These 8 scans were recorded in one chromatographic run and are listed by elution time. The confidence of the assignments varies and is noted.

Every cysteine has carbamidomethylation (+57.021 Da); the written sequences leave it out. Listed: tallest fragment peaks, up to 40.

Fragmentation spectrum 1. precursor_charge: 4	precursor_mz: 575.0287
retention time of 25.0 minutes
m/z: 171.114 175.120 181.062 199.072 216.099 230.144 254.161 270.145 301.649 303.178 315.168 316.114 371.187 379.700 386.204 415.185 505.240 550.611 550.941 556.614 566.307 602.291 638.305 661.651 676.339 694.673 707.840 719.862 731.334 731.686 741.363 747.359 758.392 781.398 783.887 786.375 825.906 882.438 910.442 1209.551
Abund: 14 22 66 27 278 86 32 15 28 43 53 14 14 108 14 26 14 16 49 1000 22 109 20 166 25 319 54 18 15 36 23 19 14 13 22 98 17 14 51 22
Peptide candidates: {"SQVAEDPRPSQSQEPSDQRR": "90%"}
Matched peaks:
556.614  y14^3
694.673  y18^3
216.099  b2
661.651  y17^3
379.700  y6^2
230.144  y3^2
707.840  y12^2
315.168  b3
254.161  PR internal
199.072  b2-NH3
415.185  VAED internal
741.363  y6-NH3
175.120  y1
566.307  PRPSQ internal
825.906  y14-NH3^2
171.114  VA internal
316.114  AED internal
371.187  y6-NH3^2
386.204  b4
758.392  y6

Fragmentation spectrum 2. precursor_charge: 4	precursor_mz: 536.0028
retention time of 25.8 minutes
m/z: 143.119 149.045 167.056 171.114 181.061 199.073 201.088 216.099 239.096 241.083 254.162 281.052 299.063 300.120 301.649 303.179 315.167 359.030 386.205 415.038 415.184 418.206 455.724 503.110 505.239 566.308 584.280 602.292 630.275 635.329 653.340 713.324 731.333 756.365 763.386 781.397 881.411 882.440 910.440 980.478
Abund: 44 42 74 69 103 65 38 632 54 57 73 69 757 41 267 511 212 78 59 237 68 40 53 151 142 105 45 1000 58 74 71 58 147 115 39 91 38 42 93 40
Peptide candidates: {"SQVAEDPRPSQSQEPSDQR": "99%"}
Matched peaks:
602.292  y5
216.099  b2
303.179  y2
301.649  y5^2
315.167  b3
731.333  y6
505.239  y4
756.365  y13^2
566.308  PRPSQ internal
254.162  PR internal
653.340  PRPSQS internal
171.114  VA internal
415.184  VAED internal
199.073  b2-NH3
386.205  b4
630.275  b6
713.324  y6-H2O
584.280  y5-H2O
143.119  VA-CO internal
300.120  PSD internal
980.478  b9
418.206  y3
201.088  AE internal

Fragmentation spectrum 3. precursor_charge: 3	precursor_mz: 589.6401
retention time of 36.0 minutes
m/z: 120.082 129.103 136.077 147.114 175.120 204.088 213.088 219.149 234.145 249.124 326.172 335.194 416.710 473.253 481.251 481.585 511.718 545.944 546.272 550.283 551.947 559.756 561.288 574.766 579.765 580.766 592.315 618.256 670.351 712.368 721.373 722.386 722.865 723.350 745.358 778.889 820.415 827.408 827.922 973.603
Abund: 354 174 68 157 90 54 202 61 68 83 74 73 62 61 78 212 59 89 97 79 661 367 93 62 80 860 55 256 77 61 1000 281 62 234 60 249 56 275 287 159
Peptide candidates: {"LPDPQRTHVMWATSK": "99%"}
Matched peaks:
721.373  y12^2
551.947  y14^3
827.408  y14^2
778.889  y13^2
723.350  y6
129.103  y1-H2O
147.114  y1
481.251  y12^3
326.172  b3
335.194  y3
234.145  y2
712.368  y12-H2O^2
473.253  b8^2
592.315  y5

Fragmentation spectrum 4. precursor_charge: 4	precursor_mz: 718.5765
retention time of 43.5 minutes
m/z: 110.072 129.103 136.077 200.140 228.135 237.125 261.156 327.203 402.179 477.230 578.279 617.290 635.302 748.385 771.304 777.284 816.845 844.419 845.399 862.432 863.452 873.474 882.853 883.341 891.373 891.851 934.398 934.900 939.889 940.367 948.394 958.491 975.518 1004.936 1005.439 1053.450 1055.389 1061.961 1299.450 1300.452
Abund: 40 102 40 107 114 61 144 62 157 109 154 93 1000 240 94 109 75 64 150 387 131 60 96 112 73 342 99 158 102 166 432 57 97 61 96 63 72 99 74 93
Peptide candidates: {"TYHMDEYDEDKNPSGIINLGTSENK as its M+1 isotope": "90%"}
Matched peaks:
635.302  y6
948.394  b16^2
862.432  y8
891.851  b15^2
748.385  y7
402.179  b3
578.279  y5
845.399  y8-NH3
261.156  y2
228.135  IN internal
883.341  b15-NH3^2
777.284  b6
477.230  y4
200.140  IN-CO internal
129.103  y1-H2O
939.889  b16-NH3^2
1061.961  b18^2
975.518  y9
882.853  b15-H2O^2
1005.439  b17^2 13C
771.304  b12^2
617.290  y6-H2O
1300.452  b10 13C
1299.450  b10
1055.389  b8
844.419  y8-H2O
1053.450  b18-NH3^2
237.125  a2
1004.936  b17^2
958.491  y9-NH3
110.072  immonium H
136.077  immonium Y

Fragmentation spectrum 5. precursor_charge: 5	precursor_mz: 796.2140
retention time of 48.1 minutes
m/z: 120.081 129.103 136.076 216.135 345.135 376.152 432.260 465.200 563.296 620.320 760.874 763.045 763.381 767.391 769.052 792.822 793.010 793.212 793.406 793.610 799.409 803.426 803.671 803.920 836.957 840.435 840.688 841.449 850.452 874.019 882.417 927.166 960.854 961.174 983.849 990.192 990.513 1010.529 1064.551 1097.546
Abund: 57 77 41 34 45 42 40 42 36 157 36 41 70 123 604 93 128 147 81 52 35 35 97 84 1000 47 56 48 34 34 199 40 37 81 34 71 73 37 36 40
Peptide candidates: {"SVGYRSVLSLERLPDPQRTHVMWATSKDFGMSGLR": "90%"}
Matched peaks:
836.957  b15^2
769.052  y20^3
882.417  y8
620.320  y6
767.391  y7
120.081  immonium F
841.449  b22^3
136.076  immonium Y
1097.546  y10
927.166  b24^3
432.260  y4
563.296  b5
216.135  a3

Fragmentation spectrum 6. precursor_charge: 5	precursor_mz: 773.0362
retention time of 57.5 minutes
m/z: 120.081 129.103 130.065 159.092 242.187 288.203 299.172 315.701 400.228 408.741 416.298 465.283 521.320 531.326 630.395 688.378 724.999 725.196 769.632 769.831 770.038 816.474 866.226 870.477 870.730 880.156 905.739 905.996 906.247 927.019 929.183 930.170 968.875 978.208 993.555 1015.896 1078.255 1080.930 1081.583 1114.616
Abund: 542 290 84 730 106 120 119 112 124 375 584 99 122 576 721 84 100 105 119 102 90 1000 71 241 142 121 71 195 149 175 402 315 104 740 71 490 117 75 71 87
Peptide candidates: {"LKAAHTYVSEELRALGIPFLSRGAGFFIWVDLRK": "90%"}
Matched peaks:
816.474  y6
978.208  b27^3
159.092  immonium W
630.395  y5
416.298  y3
531.326  y4
120.081  immonium F
1015.896  b28^3
929.183  b26^3
408.741  y6^2
129.103  y1-H2O
870.477  b16^2
927.019  b17^2
400.228  y6-NH3^2
521.320  b5
880.156  b25^3
769.632  parent-NH3^5
315.701  y5^2
242.187  b2
769.831  parent-NH3^5 13C
465.283  y7^2
770.038  parent-NH3^5 13C2

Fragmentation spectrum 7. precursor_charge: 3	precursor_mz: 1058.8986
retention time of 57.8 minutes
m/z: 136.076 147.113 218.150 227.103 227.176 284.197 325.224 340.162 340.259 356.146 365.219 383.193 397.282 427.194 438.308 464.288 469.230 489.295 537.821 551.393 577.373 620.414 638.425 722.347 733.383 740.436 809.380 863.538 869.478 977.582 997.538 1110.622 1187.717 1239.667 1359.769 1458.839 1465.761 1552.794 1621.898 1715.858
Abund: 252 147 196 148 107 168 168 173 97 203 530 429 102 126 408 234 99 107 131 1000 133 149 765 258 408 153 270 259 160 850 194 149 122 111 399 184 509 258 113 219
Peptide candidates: {"(+42.01)-GLILISPQNPLGDVYSPEELQEYLVFAK": "90%"}
Matched peaks:
365.219  y3
1465.761  y12
383.193  PLGD internal
733.383  y12^2
1552.794  y13
136.076  immonium Y
464.288  y4
1715.858  y14
356.146  PEE internal
218.150  y2
997.538  y8
340.162  PQN internal
869.478  y7
740.436  y6
1110.622  y9
147.113  y1
577.373  y5
427.194  SPQN internal
1239.667  y10
469.230  PEEL internal
340.259  LIL internal

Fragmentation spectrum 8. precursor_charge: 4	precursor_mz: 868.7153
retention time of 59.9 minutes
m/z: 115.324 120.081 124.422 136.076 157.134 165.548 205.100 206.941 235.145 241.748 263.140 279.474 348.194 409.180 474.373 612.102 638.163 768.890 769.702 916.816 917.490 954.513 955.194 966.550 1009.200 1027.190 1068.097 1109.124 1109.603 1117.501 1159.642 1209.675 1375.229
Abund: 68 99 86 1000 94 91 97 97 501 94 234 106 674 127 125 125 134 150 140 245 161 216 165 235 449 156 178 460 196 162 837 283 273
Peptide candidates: {"LAYVYLDSEVTGLDTRPFQLTVEKLEMALR as its M+1 isotope": "60%", "anything else": "40%"}
Matched peaks:
136.076  immonium Y
1159.642  y20^2
348.194  b3
235.145  YV-CO internal
1109.124  y19^2
916.816  y24^3
966.550  y16^2
263.140  YV internal
954.513  y25^3
120.081  immonium F
157.134  a2

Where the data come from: In terms of species, the sample is from Homo sapiens. Proteins were cut into peptides with trypsin. MS2 fragmentation method: HCD.